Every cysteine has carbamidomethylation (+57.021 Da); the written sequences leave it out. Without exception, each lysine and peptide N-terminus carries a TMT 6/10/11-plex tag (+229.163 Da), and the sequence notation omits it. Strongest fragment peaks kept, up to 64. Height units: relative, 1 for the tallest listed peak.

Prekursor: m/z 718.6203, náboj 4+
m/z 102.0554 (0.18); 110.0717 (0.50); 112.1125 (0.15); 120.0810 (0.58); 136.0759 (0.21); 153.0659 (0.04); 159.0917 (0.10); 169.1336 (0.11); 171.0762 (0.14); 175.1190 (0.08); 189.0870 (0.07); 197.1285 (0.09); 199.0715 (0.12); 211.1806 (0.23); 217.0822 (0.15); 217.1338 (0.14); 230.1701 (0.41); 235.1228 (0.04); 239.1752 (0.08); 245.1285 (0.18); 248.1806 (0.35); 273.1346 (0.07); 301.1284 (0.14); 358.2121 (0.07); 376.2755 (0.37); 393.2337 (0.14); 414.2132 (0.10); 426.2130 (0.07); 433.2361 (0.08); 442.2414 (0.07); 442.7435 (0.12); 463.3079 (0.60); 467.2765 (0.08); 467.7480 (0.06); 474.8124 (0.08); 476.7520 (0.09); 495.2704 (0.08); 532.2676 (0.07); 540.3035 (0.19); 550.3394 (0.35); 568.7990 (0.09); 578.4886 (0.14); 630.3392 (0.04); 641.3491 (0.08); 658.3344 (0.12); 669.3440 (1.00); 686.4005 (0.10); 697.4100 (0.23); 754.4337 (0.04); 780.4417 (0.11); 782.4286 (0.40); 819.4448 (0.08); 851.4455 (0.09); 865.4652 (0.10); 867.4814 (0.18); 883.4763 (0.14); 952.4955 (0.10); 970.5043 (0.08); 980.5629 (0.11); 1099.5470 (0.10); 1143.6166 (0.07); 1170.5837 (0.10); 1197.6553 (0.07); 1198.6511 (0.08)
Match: YFEITSEAPFLHYLSM[+15.9949]FSSK
Confidence: 99%
Elemental formula: C130[13C]8H201N25[15N]2O37S | Calculated monoisotopic mass: 2870.4607 Da | Cleavages seen: 12 of 19 | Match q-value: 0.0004 | Source protein: Coronin-1A (Coro1a, O89053) | Precursor neutral mass: 2870.452 Da
Identified fragments: imm(E) = 102.0554, imm(H) = 110.0717, imm(F) = 120.0810, imm(Y) = 136.0759, internal-TS-H2O = 171.0762, internal-TS = 189.0870, internal-SE-H2O = 199.0715, internal-SE = 217.0822, internal-PF-CO = 217.1338, cleaved tag = 230.1701, internal-PF = 245.1285, internal-HY-CO = 273.1346, internal-HY = 301.1284, internal-PFL = 358.2121, y(1) = 376.2755, b(1) = 393.2337, y(5)-NH3^2+ = 414.2132, y(2) = 463.3079, internal-PFLH = 495.2704, b(2) = 540.3035, y(3) = 550.3394, a(3) = 641.3491, internal-PFLHY = 658.3344, b(3) = 669.3440, y(4) = 697.4100, a(4) = 754.4337, y(5)-CH4SO = 780.4417, b(4) = 782.4286, y(12)-CH4SO^2+ = 819.4448, y(12)^2+ = 851.4455, b(5)-H2O = 865.4652, y(6)-CH4SO = 867.4814, b(5) = 883.4763, b(6)-H2O = 952.4955, b(6) = 970.5043, y(7)-CH4SO = 980.5629, b(7) = 1099.5470, y(8)-CH4SO = 1143.6166, b(8) = 1170.5837

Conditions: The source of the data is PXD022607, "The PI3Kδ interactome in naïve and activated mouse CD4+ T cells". Sample source (organism): Mus musculus. Sample conditions: material: CD4+ T cell blasts; extract: streptavidin affinity purification; mixed: p110δ-AviTag vs control pull-down, unstimulated vs TCR-stimulated. The peptides come from proteins digested with trypsin. Spectra from Q Exactive Plus, fragmentation method HCD.